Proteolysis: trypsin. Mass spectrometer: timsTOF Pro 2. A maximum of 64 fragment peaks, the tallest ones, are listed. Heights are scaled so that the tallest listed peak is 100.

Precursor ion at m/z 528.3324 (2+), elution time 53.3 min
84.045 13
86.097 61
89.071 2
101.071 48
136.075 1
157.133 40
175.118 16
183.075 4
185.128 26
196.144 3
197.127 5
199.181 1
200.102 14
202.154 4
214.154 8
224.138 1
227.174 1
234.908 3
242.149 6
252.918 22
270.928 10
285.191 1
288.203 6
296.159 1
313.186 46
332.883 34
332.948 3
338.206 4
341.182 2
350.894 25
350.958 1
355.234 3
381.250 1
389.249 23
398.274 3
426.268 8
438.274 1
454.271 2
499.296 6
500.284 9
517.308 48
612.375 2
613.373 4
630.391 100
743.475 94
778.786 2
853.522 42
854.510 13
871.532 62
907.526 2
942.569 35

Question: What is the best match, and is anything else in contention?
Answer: LAQLLQTLR
Posterior probability: 99%

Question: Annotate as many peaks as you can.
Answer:
175.118 → y1
288.203 → y2
389.249 → y3
517.308 → y4
630.391 → y5
743.475 → y6
871.532 → y7
942.569 → y8
185.128 → b2
313.186 → b3
426.268 → b4
499.296 → y4-H2O
500.284 → y4-NH3
612.375 → y5-H2O
853.522 → y7-H2O
854.510 → y7-NH3
296.159 → b3-NH3
157.133 → a2
285.191 → a3
398.274 → a4
199.181 → int(LL-CO)
200.102 → int(AQ)
214.154 → int(QL-CO)
227.174 → int(LL)
242.149 → int(QL)
355.234 → int(QLL)
84.045 → immonium Q-NH3
86.097 → immonium L/I
101.071 → immonium Q